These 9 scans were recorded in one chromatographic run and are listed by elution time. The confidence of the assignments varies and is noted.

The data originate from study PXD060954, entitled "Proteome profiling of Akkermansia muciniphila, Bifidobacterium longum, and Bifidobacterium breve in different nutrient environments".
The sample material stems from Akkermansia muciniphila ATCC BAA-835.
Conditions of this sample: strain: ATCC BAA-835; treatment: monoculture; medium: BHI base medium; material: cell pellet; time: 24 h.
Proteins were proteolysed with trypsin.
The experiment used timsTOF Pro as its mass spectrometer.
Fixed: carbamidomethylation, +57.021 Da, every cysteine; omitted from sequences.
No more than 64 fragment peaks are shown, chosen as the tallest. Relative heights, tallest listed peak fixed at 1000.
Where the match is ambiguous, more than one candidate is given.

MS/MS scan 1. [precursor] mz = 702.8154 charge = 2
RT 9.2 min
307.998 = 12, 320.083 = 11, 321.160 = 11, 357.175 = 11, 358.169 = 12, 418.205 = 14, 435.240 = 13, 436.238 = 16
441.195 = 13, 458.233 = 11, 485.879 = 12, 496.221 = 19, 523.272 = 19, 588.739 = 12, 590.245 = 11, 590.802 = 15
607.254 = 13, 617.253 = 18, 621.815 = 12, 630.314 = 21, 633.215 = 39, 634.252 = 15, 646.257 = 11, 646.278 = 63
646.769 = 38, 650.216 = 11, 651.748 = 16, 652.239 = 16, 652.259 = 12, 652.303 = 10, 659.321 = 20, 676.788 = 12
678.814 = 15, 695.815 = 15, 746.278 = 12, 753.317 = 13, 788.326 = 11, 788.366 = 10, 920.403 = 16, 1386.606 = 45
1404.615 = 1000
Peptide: INEEMEHSPYR
Conf.: 90%
Modified residues: none | Bonds covered: 5 of 10
Explained peaks:
| m/z | ion |
|---|---|
| 321.160 | y2-NH3 |
| 357.175 | b3 |
| 418.205 | y3-NH3 |
| 435.240 | y3 |
| 607.254 | b10-NH3(2+) |
| 617.253 | b5 |
| 646.278 | y10(2+) |
| 659.321 | y5 |
| 788.366 | y6 |
| 1404.615 | parent |

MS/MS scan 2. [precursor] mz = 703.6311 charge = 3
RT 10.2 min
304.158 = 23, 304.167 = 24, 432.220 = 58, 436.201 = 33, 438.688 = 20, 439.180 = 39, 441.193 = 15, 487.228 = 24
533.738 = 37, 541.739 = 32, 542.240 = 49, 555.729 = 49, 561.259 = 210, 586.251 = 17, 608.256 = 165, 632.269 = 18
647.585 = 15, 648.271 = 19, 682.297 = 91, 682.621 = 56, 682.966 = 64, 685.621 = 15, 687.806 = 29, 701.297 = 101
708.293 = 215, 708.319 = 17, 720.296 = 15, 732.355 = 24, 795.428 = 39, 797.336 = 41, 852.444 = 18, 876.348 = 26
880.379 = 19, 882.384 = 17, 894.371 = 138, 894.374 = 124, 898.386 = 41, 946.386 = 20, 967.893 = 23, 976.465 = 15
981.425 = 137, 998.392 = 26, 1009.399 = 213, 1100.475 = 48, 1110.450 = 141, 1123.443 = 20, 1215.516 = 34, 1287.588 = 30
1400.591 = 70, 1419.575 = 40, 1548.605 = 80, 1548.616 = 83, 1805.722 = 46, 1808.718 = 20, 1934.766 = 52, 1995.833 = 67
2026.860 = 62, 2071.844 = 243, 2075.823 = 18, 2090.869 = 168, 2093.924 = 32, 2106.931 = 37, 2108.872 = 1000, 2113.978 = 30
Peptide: IGETHDGSTTTDWM[Oxidation]EQER
Conf.: 99%
Modified residues: oxidation on M14 | Bonds covered: 11 of 17
Explained peaks:
| m/z | ion |
|---|---|
| 304.158 | y2 |
| 432.220 | y3 |
| 438.688 | y6-H2O(2+) |
| 439.180 | y6-NH3(2+) |
| 541.739 | b11-H2O(2+) |
| 555.729 | y8(2+) |
| 561.259 | y4 |
| 608.256 | b12(2+) |
| 648.271 | y10-NH3(2+) |
| 682.297 | parent-CH4SO(3+) |
| 701.297 | b13(2+) |
| 708.293 | y5 |
| 720.296 | y12-NH3(2+) |
| 797.336 | b8 |
| 880.379 | b9-H2O |
| 894.371 | b16-H2O(2+) |
| 894.374 | y6 |
| 898.386 | b9 |
| 967.893 | b17(2+) |
| 981.425 | b10-H2O |
| 998.392 | y17(2+) |
| 1009.399 | y7 |
| 1100.475 | b11 |
| 1110.450 | y8 |
| 1215.516 | b12 |
| 1548.616 | b14 |
| 1805.722 | b16 |
| 1934.766 | b17 |
| 2108.872 | parent |

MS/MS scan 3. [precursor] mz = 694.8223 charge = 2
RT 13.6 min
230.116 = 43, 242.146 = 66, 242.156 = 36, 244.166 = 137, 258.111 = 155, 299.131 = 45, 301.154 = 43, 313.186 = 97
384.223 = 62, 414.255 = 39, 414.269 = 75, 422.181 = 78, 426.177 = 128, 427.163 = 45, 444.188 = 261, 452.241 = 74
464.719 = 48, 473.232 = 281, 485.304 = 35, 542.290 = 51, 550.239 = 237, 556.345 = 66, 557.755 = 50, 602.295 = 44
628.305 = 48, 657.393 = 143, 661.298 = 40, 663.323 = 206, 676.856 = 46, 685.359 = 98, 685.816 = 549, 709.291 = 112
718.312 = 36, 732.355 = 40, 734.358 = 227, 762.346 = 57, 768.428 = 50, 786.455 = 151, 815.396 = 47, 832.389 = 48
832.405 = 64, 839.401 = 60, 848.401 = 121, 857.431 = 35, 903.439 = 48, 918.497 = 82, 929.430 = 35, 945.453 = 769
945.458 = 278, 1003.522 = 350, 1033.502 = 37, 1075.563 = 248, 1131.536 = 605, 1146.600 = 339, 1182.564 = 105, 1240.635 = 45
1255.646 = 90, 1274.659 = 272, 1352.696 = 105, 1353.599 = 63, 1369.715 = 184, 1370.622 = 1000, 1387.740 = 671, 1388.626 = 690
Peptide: QEWPNAIQSCR
Conf.: 99%
Modified residues: only the fixed ones | Bonds covered: 7 of 10
Explained peaks:
| m/z | ion |
|---|---|
| 230.116 | a2 |
| 258.111 | b2 |
| 422.181 | y3 |
| 426.177 | b3-H2O |
| 427.163 | b3-NH3 |
| 444.188 | b3 |
| 464.719 | y8-NH3(2+) |
| 473.232 | y8(2+) |
| 550.239 | y4 |
| 557.755 | y9-NH3(2+) |
| 663.323 | y5 |
| 685.816 | parent-H2O(2+) |
| 709.291 | b6-NH3 |
| 734.358 | y6 |
| 839.401 | b7 |
| 848.401 | y7 |
| 945.458 | y8 |
| 1131.536 | y9 |
| 1388.626 | parent |
Apparently also in the isolation window: IQAASMQTAAGIPK, 2+, precursor 693.87. Ions: y2 244.166, b3 313.186, b4 384.223, y4 414.269, y5 485.304, y6 556.345, b6 602.295, y7 657.393, y10 1003.522, b13 1240.635

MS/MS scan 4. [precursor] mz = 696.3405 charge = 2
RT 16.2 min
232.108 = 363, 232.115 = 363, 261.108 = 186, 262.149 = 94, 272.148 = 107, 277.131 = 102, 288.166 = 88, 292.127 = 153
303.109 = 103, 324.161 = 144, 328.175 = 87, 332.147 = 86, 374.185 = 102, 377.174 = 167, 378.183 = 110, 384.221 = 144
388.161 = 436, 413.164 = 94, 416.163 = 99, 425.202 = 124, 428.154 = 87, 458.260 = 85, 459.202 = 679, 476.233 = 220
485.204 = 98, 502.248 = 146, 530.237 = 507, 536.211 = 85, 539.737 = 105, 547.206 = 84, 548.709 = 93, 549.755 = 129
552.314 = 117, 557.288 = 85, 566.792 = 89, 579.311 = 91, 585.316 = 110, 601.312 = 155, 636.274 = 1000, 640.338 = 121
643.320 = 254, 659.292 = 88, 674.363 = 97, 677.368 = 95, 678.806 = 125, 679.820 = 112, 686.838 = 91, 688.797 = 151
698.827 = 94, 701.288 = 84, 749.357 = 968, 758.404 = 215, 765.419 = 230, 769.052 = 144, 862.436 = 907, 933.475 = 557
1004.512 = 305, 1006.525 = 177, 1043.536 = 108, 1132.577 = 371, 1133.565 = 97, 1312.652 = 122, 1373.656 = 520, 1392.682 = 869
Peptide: CVQAAILCVDSR
Conf.: 99%
Modified residues: only the fixed ones | Bonds covered: 8 of 11
Explained peaks:
| m/z | ion |
|---|---|
| 232.108 | a2 |
| 262.149 | y2 |
| 377.174 | y3 |
| 384.221 | int QAAI |
| 388.161 | b3 |
| 459.202 | b4 |
| 530.237 | b5 |
| 566.792 | y10(2+) |
| 636.274 | y5 |
| 643.320 | b6 |
| 749.357 | y6 |
| 862.436 | y7 |
| 933.475 | y8 |
| 1004.512 | y9 |
| 1132.577 | y10 |

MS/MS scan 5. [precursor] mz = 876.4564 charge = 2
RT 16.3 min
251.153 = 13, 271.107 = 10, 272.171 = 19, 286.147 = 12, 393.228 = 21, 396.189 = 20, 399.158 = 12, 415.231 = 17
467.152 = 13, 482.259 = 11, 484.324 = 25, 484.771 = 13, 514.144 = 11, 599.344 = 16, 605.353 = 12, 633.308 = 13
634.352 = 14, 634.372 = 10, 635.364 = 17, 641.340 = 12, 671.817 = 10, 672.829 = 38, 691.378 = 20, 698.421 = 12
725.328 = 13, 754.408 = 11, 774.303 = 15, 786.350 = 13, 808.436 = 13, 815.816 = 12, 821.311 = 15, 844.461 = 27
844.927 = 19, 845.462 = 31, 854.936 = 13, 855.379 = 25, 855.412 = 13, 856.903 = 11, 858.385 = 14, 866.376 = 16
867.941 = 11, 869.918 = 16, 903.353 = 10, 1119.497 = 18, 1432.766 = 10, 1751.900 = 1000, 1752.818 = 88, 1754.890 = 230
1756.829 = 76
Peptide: HLAAQIGTDM[Oxidation]VDIVPR
Conf.: 90%
Modified residues: oxidation on M10 | Bonds covered: 9 of 15
Explained peaks:
| m/z | ion |
|---|---|
| 251.153 | b2 |
| 272.171 | y2 |
| 393.228 | b4 |
| 484.324 | y4 |
| 599.344 | y5 |
| 634.372 | b6 |
| 691.378 | b7 |
| 698.421 | y6 |
| 844.461 | parent-CH4SO(2+) |
| 845.462 | y7 |
| 867.941 | parent-NH3(2+) |

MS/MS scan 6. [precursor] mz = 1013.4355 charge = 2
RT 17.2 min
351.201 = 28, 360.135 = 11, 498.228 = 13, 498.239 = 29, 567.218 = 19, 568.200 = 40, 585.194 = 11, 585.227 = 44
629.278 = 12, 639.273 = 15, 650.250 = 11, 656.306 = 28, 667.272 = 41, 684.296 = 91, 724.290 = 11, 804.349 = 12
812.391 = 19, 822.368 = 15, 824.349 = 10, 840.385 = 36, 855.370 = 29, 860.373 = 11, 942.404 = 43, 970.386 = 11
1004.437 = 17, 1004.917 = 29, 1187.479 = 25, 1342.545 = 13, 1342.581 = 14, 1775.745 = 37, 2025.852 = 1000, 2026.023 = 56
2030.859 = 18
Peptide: SYGNYVGVDESPEMM[Oxidation]FGK
Conf.: 80%
Close rivals: SYGNYVGVDESPEM[Oxidation]MFGK [5%]
Positional isomers that this scan does not fully resolve.
Explained peaks, taking the likeliest candidate:
| m/z | ion |
|---|---|
| 351.201 | y3 |
| 498.239 | y4 |
| 567.218 | b5-H2O |
| 568.200 | b5-NH3 |
| 585.227 | b5 |
| 629.278 | y5 |
| 667.272 | b6-NH3 |
| 684.296 | b6 |
| 724.290 | b7-NH3 |
| 812.391 | a8 |
| 822.368 | b8-H2O |
| 840.385 | b8 |
| 855.370 | y7 |
| 942.404 | y8 |
| 1004.917 | parent-NH3(2+) |
| 1775.745 | y16 |
| 2025.852 | parent |

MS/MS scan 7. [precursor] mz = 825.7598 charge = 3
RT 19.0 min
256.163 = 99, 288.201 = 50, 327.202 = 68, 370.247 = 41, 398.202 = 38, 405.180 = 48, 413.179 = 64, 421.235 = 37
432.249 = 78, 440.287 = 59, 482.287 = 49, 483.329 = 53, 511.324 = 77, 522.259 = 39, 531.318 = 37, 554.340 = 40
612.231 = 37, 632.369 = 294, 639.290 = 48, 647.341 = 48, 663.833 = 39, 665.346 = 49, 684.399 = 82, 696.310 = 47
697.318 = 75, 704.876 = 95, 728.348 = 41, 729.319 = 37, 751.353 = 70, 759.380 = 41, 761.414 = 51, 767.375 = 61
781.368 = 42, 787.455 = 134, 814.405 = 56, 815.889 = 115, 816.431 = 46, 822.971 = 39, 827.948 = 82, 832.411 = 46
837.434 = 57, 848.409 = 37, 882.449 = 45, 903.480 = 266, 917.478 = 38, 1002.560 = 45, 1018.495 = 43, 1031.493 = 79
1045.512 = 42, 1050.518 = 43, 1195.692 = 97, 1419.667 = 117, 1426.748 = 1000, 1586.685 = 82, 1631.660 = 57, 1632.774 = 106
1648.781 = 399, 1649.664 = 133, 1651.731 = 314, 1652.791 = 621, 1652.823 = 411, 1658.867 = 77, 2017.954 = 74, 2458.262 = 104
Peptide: IAALAASYSSNPPTEVDGVTVSGIR
Conf.: 99%
Modified residues: none | Bonds covered: 13 of 24
Explained peaks:
| m/z | ion |
|---|---|
| 256.163 | b3 |
| 288.201 | y2 |
| 327.202 | int AALA |
| 432.249 | y4 |
| 440.287 | b5 |
| 483.329 | a6 |
| 511.324 | b6 |
| 531.318 | y5 |
| 632.369 | y6 |
| 639.290 | int PPTEVD |
| 665.346 | y13(2+) |
| 704.876 | y14-H2O(2+) |
| 761.414 | b8 |
| 814.405 | y16(2+) |
| 903.480 | y9 |
| 917.478 | b10-H2O |
| 1002.560 | y10 |
| 1018.495 | y20(2+) |
| 1031.493 | b11-H2O |
| 1045.512 | y21-NH3(2+) |
| 1426.748 | y14 |
| 2017.954 | y20-H2O |

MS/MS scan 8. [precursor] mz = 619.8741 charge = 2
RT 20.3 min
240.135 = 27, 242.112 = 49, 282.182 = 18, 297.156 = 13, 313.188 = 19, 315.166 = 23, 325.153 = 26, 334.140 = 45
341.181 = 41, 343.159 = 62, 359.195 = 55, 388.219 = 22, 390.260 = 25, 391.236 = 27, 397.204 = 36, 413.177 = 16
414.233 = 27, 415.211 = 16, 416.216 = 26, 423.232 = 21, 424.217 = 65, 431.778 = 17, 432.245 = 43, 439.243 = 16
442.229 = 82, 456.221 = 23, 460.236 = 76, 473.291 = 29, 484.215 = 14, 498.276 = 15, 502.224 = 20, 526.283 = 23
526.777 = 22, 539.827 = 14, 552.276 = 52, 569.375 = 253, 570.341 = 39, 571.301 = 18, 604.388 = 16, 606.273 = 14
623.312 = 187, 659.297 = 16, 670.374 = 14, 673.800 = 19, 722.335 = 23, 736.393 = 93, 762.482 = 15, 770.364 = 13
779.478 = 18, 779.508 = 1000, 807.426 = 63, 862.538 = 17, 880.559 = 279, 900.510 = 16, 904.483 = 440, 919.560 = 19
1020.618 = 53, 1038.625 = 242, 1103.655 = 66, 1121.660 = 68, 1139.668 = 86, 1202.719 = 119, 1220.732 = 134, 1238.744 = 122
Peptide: VTGTTPLPALLR
Conf.: 90%
Modified residues: none | Bonds covered: 5 of 11
Explained peaks:
| m/z | ion |
|---|---|
| 240.135 | b3-H2O |
| 282.182 | int LPA |
| 341.181 | b4-H2O |
| 359.195 | b4 |
| 390.260 | y7(2+) |
| 431.778 | y8-H2O(2+) |
| 432.245 | a5 |
| 442.229 | b5-H2O |
| 460.236 | b5 |
| 569.375 | y5 |
| 570.341 | y11(2+) |
| 670.374 | b7 |
| 762.482 | y7-NH3 |
| 779.508 | y7 |
| 862.538 | y8-H2O |
| 880.559 | y8 |
| 1020.618 | y10-H2O |
| 1038.625 | y10 |
| 1121.660 | y11-H2O |
| 1139.668 | y11 |
| 1238.744 | parent |
Apparently also in the isolation window: EGFPAIAETFR, 2+, precursor 619.31. Ions: b3 334.140, y3 423.232, b5 502.224, y4 552.276, y5 623.312, y6 736.393, y8 904.483

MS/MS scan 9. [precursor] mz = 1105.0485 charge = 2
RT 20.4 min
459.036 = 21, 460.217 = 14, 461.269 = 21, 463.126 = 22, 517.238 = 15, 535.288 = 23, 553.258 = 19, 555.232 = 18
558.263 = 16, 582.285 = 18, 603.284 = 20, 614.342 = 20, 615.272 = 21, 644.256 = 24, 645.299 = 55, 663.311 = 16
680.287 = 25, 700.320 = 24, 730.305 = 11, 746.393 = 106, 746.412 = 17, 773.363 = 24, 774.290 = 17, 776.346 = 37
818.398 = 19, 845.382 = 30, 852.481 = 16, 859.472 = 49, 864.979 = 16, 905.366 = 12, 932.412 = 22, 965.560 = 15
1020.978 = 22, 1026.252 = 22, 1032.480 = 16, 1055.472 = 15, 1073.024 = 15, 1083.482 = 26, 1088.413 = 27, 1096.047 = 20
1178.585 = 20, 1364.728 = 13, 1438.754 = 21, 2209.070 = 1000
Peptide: VAAAM[Oxidation]GQEASVDGFLDGLNSLK
Conf.: 90%
Modified residues: oxidation on M5 | Bonds covered: 9 of 21
Explained peaks:
| m/z | ion |
|---|---|
| 460.217 | b5 |
| 461.269 | y4 |
| 517.238 | b6 |
| 614.342 | y6-NH3 |
| 645.299 | b7 |
| 746.412 | y7 |
| 845.382 | b9 |
| 859.472 | y8 |
| 932.412 | b10 |
| 1096.047 | parent-H2O(2+) |
| 1178.585 | y11 |
| 1364.728 | y13 |
| 2209.070 | parent |